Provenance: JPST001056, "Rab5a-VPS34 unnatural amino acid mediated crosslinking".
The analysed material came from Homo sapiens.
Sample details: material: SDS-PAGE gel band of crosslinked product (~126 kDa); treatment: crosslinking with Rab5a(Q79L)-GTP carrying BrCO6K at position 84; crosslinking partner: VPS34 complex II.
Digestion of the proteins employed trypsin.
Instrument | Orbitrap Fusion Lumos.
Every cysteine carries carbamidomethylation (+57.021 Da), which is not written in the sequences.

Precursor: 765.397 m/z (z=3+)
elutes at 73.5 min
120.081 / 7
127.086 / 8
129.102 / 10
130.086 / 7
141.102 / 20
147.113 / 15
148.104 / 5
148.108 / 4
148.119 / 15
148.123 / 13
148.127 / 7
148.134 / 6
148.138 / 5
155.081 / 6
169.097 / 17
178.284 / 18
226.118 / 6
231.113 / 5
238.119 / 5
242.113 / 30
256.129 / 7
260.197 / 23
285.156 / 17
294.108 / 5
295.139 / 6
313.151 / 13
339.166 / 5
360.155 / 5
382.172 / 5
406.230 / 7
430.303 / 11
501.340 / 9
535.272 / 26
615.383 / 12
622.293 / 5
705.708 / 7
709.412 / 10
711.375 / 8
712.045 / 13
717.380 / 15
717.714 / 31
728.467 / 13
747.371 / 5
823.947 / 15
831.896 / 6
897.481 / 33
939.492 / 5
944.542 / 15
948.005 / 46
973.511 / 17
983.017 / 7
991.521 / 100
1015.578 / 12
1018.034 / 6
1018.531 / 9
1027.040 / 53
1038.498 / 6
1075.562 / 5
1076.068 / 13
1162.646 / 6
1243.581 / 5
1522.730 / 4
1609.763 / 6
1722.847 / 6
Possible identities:
- SGPASTFNDRVFASELNAGIIK (confidence 99%)
Elemental formula: C101H160N28O33
Theoretical neutral mass: 2293.1703 Da
Bond coverage: 16 of 21
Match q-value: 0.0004
Observed mass: 2293.169 Da
Labelled peaks: imm F 120.081; internal-GP-CO 127.086; y1-H2O 129.102; y1-NH3 130.086; internal-PA-CO 141.102; y1 147.113; internal-GP 155.081; internal-PA 169.097; internal-GPA 226.118; internal-PAS-H2O 238.119; b3 242.113; internal-PAS 256.129; y2 260.197; a4 285.156; b4-H2O 295.139; b4 313.151; b5-H2O 382.172; y4 430.303; y5 501.340; y6 615.383; y13 2+ 709.412; y20 3+ 717.380; y20 3+ isotope 717.714; y7 728.467; y15 2+ 823.947; b16-NH3 2+ 831.896; y16 2+ 897.481; y17-NH3 2+ 939.492; y9 944.542; y17 2+ 948.005; y18-NH3 2+ 983.017; y18 2+ 991.521; y10 1015.578; y19-H2O 2+ 1018.034; y19-NH3 2+ 1018.531; y19 2+ 1027.040; y20 2+ 1075.562; y20 2+ isotope 1076.068; y11 1162.646